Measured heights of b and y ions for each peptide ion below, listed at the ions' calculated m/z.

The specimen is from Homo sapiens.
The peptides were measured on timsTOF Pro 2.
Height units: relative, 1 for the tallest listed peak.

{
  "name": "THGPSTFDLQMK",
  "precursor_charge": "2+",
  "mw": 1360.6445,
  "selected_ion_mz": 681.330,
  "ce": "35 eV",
  "peaks": {"239.114": [0.66, "b2"], "278.153": [0.60, "y2"], "296.135": [1.00, "b3"], "519.296": [0.88, "y4"], "581.268": [0.84, "b6"], "843.363": [0.33, "b8"], "882.439": [0.86, "y7"], "969.471": [0.40, "y8"], "1066.524": [0.61, "y9"], "1084.506": [0.88, "b10"], "1123.545": [0.55, "y10"]}
}

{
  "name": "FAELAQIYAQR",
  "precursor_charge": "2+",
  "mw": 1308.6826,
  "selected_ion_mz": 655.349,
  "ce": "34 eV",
  "peaks": {"219.113": [0.40, "b2"], "303.178": [0.44, "y2"], "348.155": [0.59, "b3"], "374.215": [0.52, "y3"], "461.239": [0.16, "b4"], "532.277": [0.42, "b5"], "537.278": [0.74, "y4"], "650.362": [0.51, "y5"], "660.335": [0.32, "b6"], "773.419": [0.37, "b7"], "778.421": [0.72, "y6"], "849.458": [0.56, "y7"], "936.483": [0.17, "b8"], "962.542": [1.00, "y8"], "1007.520": [0.23, "b9"], "1091.584": [0.38, "y9"], "1162.621": [0.18, "y10"]}
}

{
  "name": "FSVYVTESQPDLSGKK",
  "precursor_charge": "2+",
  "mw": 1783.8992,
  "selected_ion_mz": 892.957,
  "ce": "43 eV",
  "peaks": {"497.239": [1.00, "b4"], "532.345": [0.66, "y5"], "697.356": [0.56, "b6"], "744.425": [0.44, "y7"], "872.484": [0.60, "y8"], "959.516": [0.89, "y9"], "1088.558": [0.44, "y10"], "1189.606": [0.60, "y11"]}
}

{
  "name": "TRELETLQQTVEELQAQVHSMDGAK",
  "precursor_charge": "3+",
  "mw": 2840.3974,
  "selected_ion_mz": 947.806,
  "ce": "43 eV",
  "peaks": {"522.251": [1.00, "y10++"], "586.280": [0.05, "y11++"], "707.343": [0.85, "y13++"], "714.870": [0.86, "b12++"], "730.373": [0.52, "b6"], "745.330": [0.50, "y7"], "779.391": [0.78, "b13++"], "971.516": [0.83, "b8"], "972.457": [0.44, "y9"], "999.511": [0.85, "b17++"], "1099.574": [0.59, "b9"], "1171.552": [0.24, "y11"], "1171.568": [0.19, "y21++"], "1284.636": [0.50, "y12"], "1312.635": [0.80, "b23++"], "1413.679": [0.10, "y13"], "1542.722": [0.29, "y14"], "1557.776": [0.33, "b13"]}
}

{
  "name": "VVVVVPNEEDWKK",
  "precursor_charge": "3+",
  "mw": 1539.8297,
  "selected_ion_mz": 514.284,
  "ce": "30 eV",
  "peaks": {"298.213": [0.34, "b3"], "397.281": [0.08, "b4"], "461.287": [0.67, "y3"], "523.251": [0.86, "y8++"], "572.785": [0.74, "y9++"], "576.314": [0.20, "y4"], "705.357": [0.07, "y5"], "834.399": [0.24, "y6"], "948.442": [0.13, "y7"], "1045.495": [1.00, "y8"], "1144.563": [0.49, "y9"], "1243.632": [0.38, "y10"]}
}